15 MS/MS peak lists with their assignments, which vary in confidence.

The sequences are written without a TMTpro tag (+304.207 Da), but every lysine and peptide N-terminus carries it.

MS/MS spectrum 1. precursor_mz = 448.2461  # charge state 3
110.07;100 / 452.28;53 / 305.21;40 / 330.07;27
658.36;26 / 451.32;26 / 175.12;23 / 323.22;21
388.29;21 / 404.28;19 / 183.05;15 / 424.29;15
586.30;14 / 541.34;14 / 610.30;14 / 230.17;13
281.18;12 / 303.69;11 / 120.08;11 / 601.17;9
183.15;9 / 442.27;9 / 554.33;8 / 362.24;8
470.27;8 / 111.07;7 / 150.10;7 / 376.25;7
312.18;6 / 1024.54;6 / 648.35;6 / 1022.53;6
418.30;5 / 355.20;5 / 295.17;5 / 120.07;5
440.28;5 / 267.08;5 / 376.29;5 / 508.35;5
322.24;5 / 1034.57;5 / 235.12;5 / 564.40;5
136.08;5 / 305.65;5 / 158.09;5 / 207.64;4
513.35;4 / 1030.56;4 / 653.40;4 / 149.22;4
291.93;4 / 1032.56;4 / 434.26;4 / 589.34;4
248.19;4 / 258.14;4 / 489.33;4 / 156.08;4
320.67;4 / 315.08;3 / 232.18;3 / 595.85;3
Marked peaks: -
Candidates: unknown
Neutral mass: 1341.716 Da

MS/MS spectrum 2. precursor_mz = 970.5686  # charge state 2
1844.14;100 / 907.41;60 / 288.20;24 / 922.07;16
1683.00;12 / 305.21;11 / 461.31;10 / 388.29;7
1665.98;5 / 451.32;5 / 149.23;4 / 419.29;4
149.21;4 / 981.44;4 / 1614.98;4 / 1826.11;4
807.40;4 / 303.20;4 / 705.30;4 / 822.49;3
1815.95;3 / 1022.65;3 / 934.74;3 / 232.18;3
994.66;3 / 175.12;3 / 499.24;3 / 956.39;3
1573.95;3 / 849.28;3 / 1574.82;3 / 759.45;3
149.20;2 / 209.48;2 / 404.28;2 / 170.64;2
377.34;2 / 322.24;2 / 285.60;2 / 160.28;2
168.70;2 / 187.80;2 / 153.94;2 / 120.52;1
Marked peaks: -
Candidates: unknown
Neutral mass: 1939.123 Da

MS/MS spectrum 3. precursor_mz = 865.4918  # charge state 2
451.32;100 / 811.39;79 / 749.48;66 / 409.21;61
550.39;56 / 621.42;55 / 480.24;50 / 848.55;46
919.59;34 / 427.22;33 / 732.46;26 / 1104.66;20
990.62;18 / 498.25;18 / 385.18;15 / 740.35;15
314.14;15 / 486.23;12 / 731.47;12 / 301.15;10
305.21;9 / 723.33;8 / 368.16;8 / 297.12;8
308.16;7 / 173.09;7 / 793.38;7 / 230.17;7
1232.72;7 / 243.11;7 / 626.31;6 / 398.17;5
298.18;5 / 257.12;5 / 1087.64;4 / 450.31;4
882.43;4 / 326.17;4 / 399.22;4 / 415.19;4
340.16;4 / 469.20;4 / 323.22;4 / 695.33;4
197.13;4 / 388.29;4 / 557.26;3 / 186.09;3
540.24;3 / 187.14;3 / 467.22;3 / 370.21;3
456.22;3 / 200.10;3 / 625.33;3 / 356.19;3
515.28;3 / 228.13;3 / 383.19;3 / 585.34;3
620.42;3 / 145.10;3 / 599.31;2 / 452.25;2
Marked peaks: -
Candidates: unknown
Neutral mass: 1728.969 Da

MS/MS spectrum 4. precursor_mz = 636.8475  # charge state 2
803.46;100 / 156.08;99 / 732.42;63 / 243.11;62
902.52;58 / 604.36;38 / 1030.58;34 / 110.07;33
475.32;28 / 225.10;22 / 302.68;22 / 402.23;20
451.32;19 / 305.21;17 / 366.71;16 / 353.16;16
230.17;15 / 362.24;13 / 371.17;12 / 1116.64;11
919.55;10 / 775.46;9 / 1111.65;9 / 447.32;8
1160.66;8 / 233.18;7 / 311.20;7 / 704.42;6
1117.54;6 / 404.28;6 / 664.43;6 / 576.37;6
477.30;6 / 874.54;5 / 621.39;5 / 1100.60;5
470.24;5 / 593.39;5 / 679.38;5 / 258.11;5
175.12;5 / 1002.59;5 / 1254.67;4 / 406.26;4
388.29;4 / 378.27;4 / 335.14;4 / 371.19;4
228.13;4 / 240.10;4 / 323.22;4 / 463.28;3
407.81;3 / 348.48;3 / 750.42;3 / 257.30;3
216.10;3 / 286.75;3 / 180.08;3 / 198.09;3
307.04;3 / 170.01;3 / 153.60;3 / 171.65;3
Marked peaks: -
Candidates: unidentified
Neutral mass: 1271.680 Da

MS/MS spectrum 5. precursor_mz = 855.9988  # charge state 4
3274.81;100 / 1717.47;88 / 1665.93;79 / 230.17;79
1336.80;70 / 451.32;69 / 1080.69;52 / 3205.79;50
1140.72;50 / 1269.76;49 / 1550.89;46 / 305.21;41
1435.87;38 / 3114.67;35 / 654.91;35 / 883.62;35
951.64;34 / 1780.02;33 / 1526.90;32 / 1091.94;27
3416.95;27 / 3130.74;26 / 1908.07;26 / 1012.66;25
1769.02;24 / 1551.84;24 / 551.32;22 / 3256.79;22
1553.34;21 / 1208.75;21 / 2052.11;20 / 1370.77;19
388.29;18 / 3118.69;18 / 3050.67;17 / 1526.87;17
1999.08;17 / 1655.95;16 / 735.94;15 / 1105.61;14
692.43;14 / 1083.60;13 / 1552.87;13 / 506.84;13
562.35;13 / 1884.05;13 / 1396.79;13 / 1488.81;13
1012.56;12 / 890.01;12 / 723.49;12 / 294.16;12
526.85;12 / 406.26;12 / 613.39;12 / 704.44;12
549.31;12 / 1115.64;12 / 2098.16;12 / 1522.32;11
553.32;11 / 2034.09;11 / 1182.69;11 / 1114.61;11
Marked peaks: -
Candidates: unknown
Neutral mass: 3419.966 Da

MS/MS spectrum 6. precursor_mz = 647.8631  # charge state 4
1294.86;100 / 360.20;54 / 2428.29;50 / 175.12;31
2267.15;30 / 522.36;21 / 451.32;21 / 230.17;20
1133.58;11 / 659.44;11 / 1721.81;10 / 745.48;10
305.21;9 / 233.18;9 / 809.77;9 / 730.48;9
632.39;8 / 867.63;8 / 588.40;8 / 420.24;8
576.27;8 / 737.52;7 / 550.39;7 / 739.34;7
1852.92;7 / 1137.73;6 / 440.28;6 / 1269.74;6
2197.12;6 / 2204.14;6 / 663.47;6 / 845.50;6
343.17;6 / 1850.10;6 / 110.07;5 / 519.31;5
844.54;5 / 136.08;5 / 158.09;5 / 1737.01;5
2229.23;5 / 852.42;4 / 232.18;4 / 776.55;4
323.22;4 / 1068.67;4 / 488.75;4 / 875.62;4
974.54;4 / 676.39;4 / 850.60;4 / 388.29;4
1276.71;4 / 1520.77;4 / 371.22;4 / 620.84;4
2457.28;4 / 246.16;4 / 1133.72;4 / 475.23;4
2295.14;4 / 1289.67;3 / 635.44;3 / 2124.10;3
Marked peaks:
m/z 175.12: y1 +R
m/z 246.16: y2 +A
m/z 360.20: y6²⁺
m/z 737.52: b1 +K
m/z 850.60: b2 +I
m/z 1269.74: b6
m/z 158.09: y1-NH3
m/z 1721.81: y15-NH3
m/z 1737.01: b10-H2O
m/z 305.21: intact tag
Candidates:
* KIQSM(+15.99)GVRVMDTSWVAR (doubtful)
* KIQSMGVRVM(+15.99)DTSWVAR (doubtful)
The peaks do not settle the modification site.
Neutral mass: 2587.423 Da

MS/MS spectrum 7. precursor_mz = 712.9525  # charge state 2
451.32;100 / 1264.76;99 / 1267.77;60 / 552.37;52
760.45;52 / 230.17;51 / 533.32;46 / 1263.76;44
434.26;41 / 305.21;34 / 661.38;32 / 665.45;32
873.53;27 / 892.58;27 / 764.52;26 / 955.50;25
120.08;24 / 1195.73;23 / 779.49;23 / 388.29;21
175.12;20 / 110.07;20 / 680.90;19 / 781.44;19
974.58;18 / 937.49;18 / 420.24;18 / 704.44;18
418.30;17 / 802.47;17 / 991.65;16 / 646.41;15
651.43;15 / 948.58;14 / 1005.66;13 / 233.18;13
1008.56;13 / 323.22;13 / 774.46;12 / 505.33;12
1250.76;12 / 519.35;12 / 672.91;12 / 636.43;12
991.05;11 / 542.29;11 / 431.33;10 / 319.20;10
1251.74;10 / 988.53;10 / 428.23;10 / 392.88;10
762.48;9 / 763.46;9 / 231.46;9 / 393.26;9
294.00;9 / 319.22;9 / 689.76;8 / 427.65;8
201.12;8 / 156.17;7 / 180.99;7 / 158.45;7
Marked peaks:
m/z 451.32: y1 +K
m/z 552.37: y2 +T
m/z 665.45: y3 +I
m/z 779.49: y4 +N
m/z 892.58: y5 +I
m/z 991.65: y6 +V
m/z 434.26: b1 +E
m/z 533.32: b2 +V
m/z 646.41: b3 +I
m/z 760.45: b4 +N
m/z 873.53: b5 +I
m/z 974.58: b6 +T
m/z 505.33: a2
m/z 704.44: parent-NH3²⁺
m/z 305.21: intact tag
Candidates:
* EVINITK (leaning)
* EVLNLTK (doubtful)
I/L variants: identical fragment masses.
Neutral mass: 1423.890 Da

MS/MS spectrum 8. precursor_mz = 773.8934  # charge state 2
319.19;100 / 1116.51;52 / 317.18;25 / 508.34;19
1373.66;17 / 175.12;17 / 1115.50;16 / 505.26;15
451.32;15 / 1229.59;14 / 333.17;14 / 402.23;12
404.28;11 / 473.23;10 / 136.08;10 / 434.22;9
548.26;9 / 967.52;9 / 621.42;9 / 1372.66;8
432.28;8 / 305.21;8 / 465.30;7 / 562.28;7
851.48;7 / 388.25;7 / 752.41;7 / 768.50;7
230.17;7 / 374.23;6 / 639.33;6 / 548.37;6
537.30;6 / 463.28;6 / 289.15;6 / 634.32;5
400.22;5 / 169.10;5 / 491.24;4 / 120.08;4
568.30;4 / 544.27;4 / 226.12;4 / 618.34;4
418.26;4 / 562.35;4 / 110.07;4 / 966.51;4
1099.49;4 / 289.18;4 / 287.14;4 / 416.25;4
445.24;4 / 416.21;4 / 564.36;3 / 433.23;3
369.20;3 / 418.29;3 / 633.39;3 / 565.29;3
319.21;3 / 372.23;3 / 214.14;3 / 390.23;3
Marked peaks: -
Candidates: not identified
Neutral mass: 1545.772 Da

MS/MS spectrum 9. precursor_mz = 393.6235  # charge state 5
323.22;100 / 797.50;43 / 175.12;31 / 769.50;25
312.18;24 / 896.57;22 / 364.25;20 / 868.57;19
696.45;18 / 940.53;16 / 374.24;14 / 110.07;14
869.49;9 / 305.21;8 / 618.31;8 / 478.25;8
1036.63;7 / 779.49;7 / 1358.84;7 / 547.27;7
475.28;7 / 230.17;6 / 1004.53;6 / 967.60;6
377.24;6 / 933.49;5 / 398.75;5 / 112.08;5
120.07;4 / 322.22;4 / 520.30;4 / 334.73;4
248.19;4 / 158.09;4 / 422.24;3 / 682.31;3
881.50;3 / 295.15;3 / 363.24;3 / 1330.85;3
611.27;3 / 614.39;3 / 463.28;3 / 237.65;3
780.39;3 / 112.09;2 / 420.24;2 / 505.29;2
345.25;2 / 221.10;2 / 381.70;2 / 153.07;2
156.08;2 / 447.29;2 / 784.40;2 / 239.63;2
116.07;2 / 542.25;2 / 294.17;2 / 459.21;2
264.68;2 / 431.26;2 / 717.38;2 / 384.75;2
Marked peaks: -
Candidates: not identified
Neutral mass: 1963.081 Da

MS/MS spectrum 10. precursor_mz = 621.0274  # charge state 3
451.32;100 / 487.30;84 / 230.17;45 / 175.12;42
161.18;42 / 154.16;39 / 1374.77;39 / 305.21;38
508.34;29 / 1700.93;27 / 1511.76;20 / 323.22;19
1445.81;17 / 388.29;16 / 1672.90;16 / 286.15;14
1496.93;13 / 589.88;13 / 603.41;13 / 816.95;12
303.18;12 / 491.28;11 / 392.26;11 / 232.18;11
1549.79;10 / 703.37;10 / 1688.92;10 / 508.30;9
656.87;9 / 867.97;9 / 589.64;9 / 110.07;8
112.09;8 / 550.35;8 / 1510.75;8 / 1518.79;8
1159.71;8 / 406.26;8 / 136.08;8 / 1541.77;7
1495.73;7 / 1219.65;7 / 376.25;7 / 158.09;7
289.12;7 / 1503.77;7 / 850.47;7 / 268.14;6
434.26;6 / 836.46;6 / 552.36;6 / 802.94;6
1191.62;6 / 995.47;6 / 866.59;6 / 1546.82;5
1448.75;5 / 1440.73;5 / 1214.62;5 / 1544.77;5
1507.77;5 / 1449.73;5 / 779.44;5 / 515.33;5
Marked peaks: -
Candidates: no reliable match
Neutral mass: 1860.060 Da

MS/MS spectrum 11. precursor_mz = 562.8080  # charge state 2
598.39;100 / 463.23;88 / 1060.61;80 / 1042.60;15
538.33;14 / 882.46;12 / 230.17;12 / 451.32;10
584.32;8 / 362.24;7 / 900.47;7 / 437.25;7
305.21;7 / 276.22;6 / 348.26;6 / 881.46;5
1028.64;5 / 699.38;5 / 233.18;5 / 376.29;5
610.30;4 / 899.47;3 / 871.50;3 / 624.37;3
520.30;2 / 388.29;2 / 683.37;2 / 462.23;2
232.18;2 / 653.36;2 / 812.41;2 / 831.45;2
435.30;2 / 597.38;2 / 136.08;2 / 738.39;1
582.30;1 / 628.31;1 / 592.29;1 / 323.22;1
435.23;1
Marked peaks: -
Candidates: not identified
Neutral mass: 1123.601 Da

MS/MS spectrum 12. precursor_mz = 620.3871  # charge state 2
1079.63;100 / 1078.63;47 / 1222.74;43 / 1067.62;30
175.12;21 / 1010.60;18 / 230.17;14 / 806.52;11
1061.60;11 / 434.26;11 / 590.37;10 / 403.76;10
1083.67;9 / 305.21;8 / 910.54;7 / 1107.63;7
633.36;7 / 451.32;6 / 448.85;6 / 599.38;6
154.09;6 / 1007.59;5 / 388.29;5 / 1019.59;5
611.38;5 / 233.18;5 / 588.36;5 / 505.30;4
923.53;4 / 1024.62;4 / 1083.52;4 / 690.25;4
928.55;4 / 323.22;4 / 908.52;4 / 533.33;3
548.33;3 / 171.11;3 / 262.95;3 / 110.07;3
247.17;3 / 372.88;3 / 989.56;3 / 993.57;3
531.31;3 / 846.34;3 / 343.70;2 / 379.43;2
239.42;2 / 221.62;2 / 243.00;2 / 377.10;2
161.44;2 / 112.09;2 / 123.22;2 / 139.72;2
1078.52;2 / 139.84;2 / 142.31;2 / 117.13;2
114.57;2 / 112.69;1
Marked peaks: -
Candidates: not identified
Neutral mass: 1238.760 Da

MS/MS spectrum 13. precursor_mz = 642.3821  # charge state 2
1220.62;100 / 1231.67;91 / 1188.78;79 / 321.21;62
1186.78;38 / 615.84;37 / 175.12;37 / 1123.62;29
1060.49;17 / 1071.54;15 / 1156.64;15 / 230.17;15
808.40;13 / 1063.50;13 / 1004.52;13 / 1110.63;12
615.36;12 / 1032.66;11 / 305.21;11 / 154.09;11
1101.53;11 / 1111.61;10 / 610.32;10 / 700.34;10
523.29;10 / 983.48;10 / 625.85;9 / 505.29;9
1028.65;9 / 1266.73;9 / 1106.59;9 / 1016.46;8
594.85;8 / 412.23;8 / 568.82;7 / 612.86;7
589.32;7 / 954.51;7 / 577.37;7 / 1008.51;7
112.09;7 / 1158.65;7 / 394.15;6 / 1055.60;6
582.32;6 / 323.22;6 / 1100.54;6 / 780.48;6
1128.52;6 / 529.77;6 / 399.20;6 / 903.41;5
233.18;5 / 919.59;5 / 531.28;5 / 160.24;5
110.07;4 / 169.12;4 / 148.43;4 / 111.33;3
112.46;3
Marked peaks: -
Candidates: no confident match
Neutral mass: 1282.750 Da

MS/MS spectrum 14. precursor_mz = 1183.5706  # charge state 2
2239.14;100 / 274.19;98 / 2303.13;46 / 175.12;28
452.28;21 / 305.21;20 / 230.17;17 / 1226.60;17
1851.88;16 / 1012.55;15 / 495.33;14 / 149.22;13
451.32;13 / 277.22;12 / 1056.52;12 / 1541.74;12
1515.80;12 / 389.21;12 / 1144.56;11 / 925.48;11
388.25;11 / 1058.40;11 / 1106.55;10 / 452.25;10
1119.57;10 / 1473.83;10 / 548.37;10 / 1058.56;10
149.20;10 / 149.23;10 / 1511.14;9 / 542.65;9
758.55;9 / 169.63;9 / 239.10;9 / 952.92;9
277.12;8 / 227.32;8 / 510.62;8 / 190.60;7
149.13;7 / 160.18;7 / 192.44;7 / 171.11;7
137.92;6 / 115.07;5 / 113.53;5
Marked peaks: -
Candidates: unassigned
Neutral mass: 2365.127 Da

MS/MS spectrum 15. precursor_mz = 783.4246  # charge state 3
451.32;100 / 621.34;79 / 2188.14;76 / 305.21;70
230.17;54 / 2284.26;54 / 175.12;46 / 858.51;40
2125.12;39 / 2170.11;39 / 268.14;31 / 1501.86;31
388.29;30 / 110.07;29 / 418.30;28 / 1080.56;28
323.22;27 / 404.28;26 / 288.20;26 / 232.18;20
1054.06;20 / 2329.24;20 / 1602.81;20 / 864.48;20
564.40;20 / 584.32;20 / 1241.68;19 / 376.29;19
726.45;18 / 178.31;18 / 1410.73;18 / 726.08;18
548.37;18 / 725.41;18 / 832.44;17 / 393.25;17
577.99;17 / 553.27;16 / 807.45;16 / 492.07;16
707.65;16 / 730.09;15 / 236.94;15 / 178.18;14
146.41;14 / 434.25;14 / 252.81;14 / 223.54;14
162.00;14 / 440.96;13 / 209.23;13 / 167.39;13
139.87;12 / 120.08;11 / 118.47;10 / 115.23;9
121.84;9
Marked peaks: -
Candidates: unidentified
Neutral mass: 2347.252 Da

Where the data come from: Taxon: Mus musculus. Protease: trypsin. Note that the instrument was Orbitrap Fusion Lumos.